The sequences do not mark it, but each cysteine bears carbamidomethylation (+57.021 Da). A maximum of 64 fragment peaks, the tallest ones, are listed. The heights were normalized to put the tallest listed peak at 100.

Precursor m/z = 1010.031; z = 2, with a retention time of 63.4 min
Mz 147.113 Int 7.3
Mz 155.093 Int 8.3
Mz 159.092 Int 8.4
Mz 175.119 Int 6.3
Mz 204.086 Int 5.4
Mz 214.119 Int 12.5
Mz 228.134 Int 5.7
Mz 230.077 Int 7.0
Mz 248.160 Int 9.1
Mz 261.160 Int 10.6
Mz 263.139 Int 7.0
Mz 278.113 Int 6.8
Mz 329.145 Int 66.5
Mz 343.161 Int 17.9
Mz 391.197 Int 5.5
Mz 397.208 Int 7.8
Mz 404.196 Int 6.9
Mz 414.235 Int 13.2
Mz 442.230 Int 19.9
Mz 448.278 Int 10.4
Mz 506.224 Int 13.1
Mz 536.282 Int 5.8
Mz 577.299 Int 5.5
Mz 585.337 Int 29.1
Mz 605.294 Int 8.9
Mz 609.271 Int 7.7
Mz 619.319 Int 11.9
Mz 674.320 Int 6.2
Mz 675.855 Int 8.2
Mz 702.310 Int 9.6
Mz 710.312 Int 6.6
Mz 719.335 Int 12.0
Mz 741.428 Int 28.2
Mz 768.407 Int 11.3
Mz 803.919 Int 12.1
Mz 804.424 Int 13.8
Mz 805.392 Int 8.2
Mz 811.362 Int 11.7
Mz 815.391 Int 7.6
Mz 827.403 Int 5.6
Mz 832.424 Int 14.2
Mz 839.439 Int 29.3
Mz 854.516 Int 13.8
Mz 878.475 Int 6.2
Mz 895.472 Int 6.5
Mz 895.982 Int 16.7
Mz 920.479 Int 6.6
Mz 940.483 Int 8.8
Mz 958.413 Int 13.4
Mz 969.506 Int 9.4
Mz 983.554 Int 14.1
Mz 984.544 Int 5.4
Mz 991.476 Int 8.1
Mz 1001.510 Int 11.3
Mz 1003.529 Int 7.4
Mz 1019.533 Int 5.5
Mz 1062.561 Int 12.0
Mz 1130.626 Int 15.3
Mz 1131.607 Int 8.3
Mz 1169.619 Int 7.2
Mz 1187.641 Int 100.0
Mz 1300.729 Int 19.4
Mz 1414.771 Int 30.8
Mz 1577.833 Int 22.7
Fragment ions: 147.113 = y(1), 248.160 = y(2), 448.278 = y(4), 585.337 = y(5), 741.428 = y(7), 854.516 = y(8), 983.554 = y(9), 1130.626 = y(10), 1187.641 = y(11), 1300.729 = y(12), 1414.771 = y(13), 1577.833 = y(14), 214.119 = b(2), 329.145 = b(3), 442.230 = b(4), 605.294 = b(5), 719.335 = b(6), 832.424 = b(7), 702.310 = b(6)-NH3, 815.391 = b(7)-NH3, 414.235 = a(4), 577.299 = a(5), 804.424 = a(7), 1001.510 = parent-NH3^2+, 228.134 = int NI, 230.077 = int ND, 278.113 = int YN, 343.161 = int NDL, 391.197 = int LYN, 506.224 = int NDLY
Possible sequences:
1) VNDLYNIGFEIGVHSITK [secure, 99%]
Modified residues: none | Elemental formula: C92H143N23O28 | Theoretical neutral mass: 2018.0473 Da | Explained intensity: 64% | Bonds covered: 14 of 17 | Species: Psylliodes chrysocephalus | Measured neutral mass: 2018.047 Da

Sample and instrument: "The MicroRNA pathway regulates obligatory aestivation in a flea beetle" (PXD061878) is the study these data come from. Sample source (organism): Psylliodes chrysocephalus. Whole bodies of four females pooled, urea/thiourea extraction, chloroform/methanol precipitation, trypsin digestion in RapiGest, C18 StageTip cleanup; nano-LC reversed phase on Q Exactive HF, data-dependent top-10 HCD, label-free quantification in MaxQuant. Sample conditions: material: whole body, adult females (pool of 4). Protein cleavage by trypsin. For these spectra the fragmentation method was HCD.